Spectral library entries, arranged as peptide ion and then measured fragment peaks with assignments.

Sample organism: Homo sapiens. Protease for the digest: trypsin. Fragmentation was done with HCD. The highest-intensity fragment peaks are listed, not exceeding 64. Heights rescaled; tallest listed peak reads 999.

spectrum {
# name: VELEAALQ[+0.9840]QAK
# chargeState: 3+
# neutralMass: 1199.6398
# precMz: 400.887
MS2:
101.071 -> 220 (imm(Q));
102.055 -> 367 (imm(E));
110.072 -> 159;
120.081 -> 484;
129.066 -> 111;
129.102 -> 561 (y1-H2O);
130.087 -> 313 (y1-NH3);
136.076 -> 520;
143.118 -> 121;
147.113 -> 557 (y1);
157.134 -> 282;
175.119 -> 198;
185.129 -> 151;
185.165 -> 134;
187.108 -> 102;
190.053 -> 94;
197.129 -> 213;
200.103 -> 99;
200.140 -> 100 (y2-H2O);
201.087 -> 246;
201.124 -> 353 (a2);
213.160 -> 97;
215.103 -> 103;
215.139 -> 448;
218.150 -> 536 (y2);
225.124 -> 178;
229.118 -> 748 (b2);
240.098 -> 258;
242.150 -> 106;
243.134 -> 531;
258.109 -> 117;
272.124 -> 93 (int. EAA);
294.181 -> 108;
294.671 -> 143 (y5^2+);
300.155 -> 151;
314.171 -> 442 (int. LEA);
328.199 -> 254 (y3-H2O);
329.146 -> 120 (int. Q[+0.9840]QA);
329.182 -> 401 (y3-NH3);
342.202 -> 310 (b3);
346.208 -> 360 (y3);
354.165 -> 172 (int. ELE-H2O);
368.218 -> 90;
371.193 -> 269 (int. LQ[+0.9840]Q);
372.175 -> 125 (int. ELE);
385.208 -> 92 (int. LEAA);
425.202 -> 171;
429.198 -> 133;
443.214 -> 203 (int. ELEA);
457.241 -> 717 (y4-H2O);
471.245 -> 213 (b4);
474.268 -> 135;
475.251 -> 999 (y4);
497.259 -> 100;
514.250 -> 148;
542.283 -> 220 (b5);
587.348 -> 143;
588.335 -> 897 (y5);
613.320 -> 112 (b6);
615.287 -> 226;
637.318 -> 93;
659.373 -> 155 (y6);
686.325 -> 155;
730.412 -> 107 (y7)
}
Estimated confidence: probable, 95%